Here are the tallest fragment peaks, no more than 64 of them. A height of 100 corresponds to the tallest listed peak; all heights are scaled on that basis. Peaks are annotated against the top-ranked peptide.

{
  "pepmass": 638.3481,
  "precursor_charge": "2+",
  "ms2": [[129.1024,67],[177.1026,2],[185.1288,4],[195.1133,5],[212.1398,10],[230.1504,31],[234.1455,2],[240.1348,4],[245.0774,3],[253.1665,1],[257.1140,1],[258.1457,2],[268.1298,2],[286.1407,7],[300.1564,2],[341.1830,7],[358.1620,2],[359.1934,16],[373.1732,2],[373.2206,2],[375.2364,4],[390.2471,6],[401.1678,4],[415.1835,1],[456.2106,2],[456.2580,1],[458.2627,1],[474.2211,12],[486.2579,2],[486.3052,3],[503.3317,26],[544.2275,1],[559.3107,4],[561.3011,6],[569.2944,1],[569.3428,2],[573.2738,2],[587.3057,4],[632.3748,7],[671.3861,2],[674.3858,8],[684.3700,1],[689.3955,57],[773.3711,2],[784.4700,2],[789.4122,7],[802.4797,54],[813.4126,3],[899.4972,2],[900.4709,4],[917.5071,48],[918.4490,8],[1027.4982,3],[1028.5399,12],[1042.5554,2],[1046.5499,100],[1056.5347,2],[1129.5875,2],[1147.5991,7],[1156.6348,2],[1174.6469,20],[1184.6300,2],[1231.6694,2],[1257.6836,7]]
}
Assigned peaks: 129.1024 y1-H2O+, 212.1398 b2-H2O+, 230.1504 b2+, 234.1455 y2+, 240.1348 KE-H2O internal, 245.0774 ED internal, 258.1457 KE internal, 286.1407 DLG internal, 300.1564 LGE internal, 341.1830 b3-H2O+, 358.1620 EDL internal, 359.1934 b3+, 373.1732 KED internal, 373.2206 y3-NH3+, 390.2471 y3+, 415.1835 EDLG internal, 456.2106 b4-H2O+, 456.2580 GEIR internal, 474.2211 b4+, 486.2579 KEDL internal, 486.3052 y4-NH3+, 503.3317 y4+, 559.3107 a5+, 569.2944 b5-H2O+, 587.3057 b5+, 632.3748 y5+, 671.3861 y6-H2O+, 689.3955 y6+, 773.3711 b7+, 784.4700 y7-H2O+, 802.4797 y7+, 899.4972 y8-H2O+, 917.5071 y8+, 1028.5399 y9-H2O+, 1042.5554 b9+, 1046.5499 y9+, 1129.5875 b10+, 1156.6348 y10-H2O+, 1174.6469 y10+
Best match: TKEDLGEIRSK (very strong)
Modifications: none
Elemental formula: C53H94N16O20
Theoretical neutral mass: 1274.6830 Da
Precursor mass error: -1.1 ppm
Backbone bonds with an ion: 10 of 10
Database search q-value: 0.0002
Protein match: Large ribosomal subunit protein uL10 (rplp-0, Q93572)
Position in protein: 91-101
Protein's organism: Caenorhabditis elegans
Peptide ends: one end was not made by the enzyme
Order taken from the database: none

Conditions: Biological source: Caenorhabditis elegans. Proteins were proteolysed with chymotrypsin.